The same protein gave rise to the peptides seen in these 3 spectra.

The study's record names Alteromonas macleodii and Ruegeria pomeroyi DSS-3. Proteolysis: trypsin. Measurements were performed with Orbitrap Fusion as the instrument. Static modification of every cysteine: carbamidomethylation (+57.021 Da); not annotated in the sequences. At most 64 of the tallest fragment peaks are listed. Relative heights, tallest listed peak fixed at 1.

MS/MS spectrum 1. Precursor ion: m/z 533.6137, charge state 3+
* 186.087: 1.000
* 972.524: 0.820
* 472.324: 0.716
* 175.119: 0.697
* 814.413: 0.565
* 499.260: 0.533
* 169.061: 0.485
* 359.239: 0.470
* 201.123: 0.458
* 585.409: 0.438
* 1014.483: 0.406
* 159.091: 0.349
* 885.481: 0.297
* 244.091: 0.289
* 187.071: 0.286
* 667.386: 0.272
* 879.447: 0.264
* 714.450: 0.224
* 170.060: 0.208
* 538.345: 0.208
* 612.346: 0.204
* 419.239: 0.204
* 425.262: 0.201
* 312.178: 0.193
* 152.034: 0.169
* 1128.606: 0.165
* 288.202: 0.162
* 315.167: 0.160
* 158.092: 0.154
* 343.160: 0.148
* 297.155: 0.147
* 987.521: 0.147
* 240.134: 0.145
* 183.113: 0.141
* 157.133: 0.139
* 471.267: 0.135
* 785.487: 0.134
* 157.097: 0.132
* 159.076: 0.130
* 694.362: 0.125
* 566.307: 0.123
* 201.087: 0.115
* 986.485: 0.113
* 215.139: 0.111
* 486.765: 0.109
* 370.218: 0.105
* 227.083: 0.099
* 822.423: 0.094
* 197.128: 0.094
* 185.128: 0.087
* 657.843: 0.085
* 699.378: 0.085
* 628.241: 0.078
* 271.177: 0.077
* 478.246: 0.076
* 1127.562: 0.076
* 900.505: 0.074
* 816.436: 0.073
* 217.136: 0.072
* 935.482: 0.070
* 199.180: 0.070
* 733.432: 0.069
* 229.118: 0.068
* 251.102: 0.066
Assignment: GQVGEGVSAFELIHR
Confidence: firm
Identified fragments:
a2 158.092
b2-NH3 169.061
y1 175.119
b2 186.087
internal GEG 244.091
y2 312.178
internal GVSA 315.167
internal VGEG 343.160
y3 425.262
y8(2+) 486.765
y4 538.345
y12(2+) 657.843
y5 667.386
y8 972.524
y10 1128.606
Likely co-fragmented peptide: RVNELSDAEILAIR (3+, m/z 533.63): y2 288.202, y3 359.239, b3 370.218, y4 472.324, b4 499.260, y5 585.409, b5 612.346, b6 699.378, y6 714.450, y7 785.487, b9 1014.483, b10 1127.562

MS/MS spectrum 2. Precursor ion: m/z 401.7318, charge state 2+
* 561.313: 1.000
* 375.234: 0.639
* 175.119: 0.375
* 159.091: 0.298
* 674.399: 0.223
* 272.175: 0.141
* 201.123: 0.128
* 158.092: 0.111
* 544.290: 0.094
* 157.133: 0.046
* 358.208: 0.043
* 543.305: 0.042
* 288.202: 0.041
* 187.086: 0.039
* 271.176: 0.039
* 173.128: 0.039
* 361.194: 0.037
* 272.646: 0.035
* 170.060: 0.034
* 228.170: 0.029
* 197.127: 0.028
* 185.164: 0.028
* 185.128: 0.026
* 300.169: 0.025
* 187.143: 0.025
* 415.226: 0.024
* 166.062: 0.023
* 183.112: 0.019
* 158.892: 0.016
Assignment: GALWSLR
Confidence: firm
Identified fragments:
internal AL-CO 157.133
y1-NH3 158.092
Imm-W 159.091
internal SL-CO 173.128
y1 175.119
internal SL-H2O 183.112
internal AL 185.128
internal SL 201.123
y2-NH3 271.176
internal LW-CO 272.175
y4-NH3(2+) 272.646
y2 288.202
internal LW 300.169
y3-NH3 358.208
y3 375.234
y4-H2O 543.305
y4-NH3 544.290
y4 561.313
y5 674.399

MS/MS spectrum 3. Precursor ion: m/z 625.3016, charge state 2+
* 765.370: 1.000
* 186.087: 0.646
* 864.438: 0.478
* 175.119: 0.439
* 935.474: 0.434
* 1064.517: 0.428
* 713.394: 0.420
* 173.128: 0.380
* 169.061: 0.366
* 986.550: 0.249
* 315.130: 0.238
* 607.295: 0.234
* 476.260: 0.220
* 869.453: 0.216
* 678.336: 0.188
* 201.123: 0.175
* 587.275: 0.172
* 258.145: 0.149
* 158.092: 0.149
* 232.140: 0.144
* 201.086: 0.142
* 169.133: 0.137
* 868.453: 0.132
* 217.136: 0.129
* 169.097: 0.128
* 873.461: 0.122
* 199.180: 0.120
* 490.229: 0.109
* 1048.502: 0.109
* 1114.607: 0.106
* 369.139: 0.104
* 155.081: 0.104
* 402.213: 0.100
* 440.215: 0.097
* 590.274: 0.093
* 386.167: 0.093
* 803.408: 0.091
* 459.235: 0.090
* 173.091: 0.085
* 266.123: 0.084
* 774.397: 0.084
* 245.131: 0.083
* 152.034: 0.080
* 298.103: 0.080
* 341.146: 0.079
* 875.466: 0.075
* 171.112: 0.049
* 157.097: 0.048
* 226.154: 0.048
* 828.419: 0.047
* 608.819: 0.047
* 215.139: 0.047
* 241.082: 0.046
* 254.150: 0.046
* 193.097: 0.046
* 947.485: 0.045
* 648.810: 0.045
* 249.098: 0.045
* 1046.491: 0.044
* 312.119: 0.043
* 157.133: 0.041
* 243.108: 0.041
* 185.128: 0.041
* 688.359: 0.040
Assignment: GQEAVSAMGPFR
Confidence: firm
Identified fragments:
internal GP 155.081
a2 158.092
b2-NH3 169.061
internal AV 171.112
internal EA-CO 173.091
y1 175.119
b2 186.087
internal EA 201.086
internal AVS 258.145
b3-NH3 298.103
b3 315.130
b4-NH3 369.139
b4 386.167
y3-NH3 402.213
y4-NH3 459.235
y4 476.260
y5-NH3 590.274
y5 607.295
y6 678.336
y7 765.370
y8 864.438
y9 935.474
y10 1064.517

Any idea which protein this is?
Oxidoreductase, FAD-binding protein (SPO3067, Q5LNY6, Ruegeria pomeroyi).

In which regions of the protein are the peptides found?
GQVGEGVSAFELIHR (245-259), GALWSLR (326-332), GQEAVSAMGPFR (364-375).

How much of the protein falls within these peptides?
A total of 34 of 470 residues (7%).